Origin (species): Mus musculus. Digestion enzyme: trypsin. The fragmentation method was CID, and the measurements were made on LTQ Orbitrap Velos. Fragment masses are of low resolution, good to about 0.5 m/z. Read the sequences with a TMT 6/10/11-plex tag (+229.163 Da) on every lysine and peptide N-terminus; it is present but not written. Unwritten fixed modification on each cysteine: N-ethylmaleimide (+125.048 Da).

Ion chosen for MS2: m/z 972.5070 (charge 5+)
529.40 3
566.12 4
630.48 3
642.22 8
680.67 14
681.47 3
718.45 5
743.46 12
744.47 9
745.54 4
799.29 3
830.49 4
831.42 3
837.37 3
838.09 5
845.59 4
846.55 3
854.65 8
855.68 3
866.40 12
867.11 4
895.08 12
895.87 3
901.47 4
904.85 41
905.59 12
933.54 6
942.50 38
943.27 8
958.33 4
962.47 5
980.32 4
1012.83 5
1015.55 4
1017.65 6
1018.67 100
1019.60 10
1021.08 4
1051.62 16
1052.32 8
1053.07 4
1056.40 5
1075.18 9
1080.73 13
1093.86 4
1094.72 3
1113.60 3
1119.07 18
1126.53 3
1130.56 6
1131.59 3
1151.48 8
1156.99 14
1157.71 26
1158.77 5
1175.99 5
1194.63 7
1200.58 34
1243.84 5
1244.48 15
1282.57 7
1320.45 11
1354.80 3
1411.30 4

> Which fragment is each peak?
866.40: y19³⁺; 904.85: y20³⁺ +D; 942.50: y21³⁺ +I; 1051.62: y24³⁺ +VDL; 1156.99: y27³⁺ +DDS; 529.40: b2 +LW; 743.46: b4 +TL; 830.49: b5 +S; 901.47: b6 +A; 1015.55: b7 +N; 1130.56: b8 +D; 1113.60: b8-NH3; 1244.48: b9-NH3; 1131.59: b8 isotope

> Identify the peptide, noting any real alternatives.
1. LWTLSANDMEDDSVDLIDSDELLDPEDLKRPDPASLK, probability 99%

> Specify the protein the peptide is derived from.
Anamorsin (Ciapin1, Q8WTY4), residues 195 to 231.

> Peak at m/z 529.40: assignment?
m/z 529.40 represents b2, namely the first 2 residues (LW), charge 1+.